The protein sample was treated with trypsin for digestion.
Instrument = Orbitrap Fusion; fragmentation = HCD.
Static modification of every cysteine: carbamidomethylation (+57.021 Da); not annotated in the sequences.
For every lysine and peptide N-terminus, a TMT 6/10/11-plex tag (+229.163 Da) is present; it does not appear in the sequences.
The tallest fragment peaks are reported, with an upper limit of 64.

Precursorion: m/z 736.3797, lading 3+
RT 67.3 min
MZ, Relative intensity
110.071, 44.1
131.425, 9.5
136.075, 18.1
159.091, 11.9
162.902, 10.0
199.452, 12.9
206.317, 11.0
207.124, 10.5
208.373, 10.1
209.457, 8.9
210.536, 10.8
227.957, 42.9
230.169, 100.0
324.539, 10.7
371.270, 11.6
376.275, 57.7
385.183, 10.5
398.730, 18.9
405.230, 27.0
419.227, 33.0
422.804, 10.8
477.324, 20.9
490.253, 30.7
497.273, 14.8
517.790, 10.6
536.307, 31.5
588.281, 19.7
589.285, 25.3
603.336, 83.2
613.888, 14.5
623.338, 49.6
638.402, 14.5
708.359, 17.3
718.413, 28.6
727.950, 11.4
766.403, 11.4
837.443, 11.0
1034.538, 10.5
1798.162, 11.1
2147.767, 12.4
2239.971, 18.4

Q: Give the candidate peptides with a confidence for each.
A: EMLPHVGVSDFCETK - 99%

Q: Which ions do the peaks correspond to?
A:
mz,ion
230.169,cleaved tag
603.336,b3+
376.275,y1+
110.071,imm H
419.227,b5++
490.253,b2+
477.324,y2+
497.273,b7++
766.403,y4+
837.443,b5+

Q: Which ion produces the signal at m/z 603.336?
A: m/z 603.336 is due to b3+, that is, the first 3 residues (EML), charge 1+.

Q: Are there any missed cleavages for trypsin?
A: It has none.

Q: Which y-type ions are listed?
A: y1, y2 and y4.

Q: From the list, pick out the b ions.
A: b2, b3, b5 and b7.